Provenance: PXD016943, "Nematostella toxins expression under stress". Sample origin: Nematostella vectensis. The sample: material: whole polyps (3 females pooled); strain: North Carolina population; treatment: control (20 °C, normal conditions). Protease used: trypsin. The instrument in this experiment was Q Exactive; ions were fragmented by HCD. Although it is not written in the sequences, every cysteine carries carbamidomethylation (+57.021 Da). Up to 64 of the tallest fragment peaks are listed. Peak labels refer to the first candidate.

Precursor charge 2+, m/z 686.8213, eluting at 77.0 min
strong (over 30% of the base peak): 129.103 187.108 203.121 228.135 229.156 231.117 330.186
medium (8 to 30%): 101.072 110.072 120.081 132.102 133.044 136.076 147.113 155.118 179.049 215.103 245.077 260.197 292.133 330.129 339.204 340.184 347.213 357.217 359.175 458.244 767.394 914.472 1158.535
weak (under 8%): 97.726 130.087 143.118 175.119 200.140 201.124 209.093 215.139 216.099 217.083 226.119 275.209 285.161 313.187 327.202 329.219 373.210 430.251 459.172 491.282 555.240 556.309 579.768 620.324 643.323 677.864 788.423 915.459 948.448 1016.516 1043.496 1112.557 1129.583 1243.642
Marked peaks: 187.108 a2, 129.103 y1-H2O, 120.081 imm. F, 1158.535 y9, 215.103 b2, 914.472 y7, 147.113 y1, 330.129 b3, 767.394 y6, 1043.496 y8, 130.087 y1-NH3, 275.209 y2, 579.768 y9++, 459.172 b4, 620.324 y5, 491.282 y4
Rank 1: DVDEFFESEKK
Confidence: secure
PTMs: none | Chemical formula: C61H89N13O23 | Mass error: +6.3 ppm | Bonds covered: 8 of 10 | Species: Nematostella vectensis | Measured neutral mass: 1371.628 Da